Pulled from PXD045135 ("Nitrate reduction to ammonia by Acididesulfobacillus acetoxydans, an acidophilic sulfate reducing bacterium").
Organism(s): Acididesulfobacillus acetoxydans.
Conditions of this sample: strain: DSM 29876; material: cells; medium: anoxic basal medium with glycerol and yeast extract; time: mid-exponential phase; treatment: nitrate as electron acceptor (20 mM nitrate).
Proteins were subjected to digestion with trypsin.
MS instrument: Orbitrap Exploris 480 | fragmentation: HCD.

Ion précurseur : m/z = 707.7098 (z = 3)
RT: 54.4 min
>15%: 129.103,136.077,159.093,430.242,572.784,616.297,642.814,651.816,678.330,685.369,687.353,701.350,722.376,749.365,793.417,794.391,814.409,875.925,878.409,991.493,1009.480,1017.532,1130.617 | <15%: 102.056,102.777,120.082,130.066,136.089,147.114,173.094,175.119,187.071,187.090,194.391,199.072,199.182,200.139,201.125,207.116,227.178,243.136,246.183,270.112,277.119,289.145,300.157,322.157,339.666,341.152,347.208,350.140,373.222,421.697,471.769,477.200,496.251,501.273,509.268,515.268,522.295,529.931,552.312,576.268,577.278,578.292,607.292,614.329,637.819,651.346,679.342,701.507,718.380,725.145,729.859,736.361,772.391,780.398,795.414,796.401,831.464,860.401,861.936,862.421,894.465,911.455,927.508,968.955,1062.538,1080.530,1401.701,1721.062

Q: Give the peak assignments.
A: y1+ 175.119; y3+ 373.222; y4+ 430.242; y5+ 577.278; y5++ 289.145; y6+ 678.330; y6++ 339.666; y7+ 749.365; y8+ 878.409; y9+ 991.493; y9++ 496.251; b2+ 200.139; b3+ 347.208; b6+ 718.380; b7+ 831.464; b9+ 1017.532; b9++ 509.268; b10+ 1130.617; y6-CH4SO+ 614.329; y7-CH4SO+ 685.369; y8-CH4SO+ 814.409; y8-H2O+ 860.401; b6-NH3+ 701.350; int IAD 300.157; Imm-E 102.056; Imm-F 120.082

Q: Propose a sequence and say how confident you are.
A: AKFEELIADLIEATM[Oxidation]GPTR [99%]
Looks chimeric with: AGGRIPENPHDSAVWYADTAAEFEVK, charge 4, m/z 708.35; its peaks: y1+ 147.114; y2+ 246.183; y4+ 522.295; y6+ 722.376; y7+ 793.417; b8+ 795.414; y8+ 894.465; y10+ 1080.530; b14+ 1401.701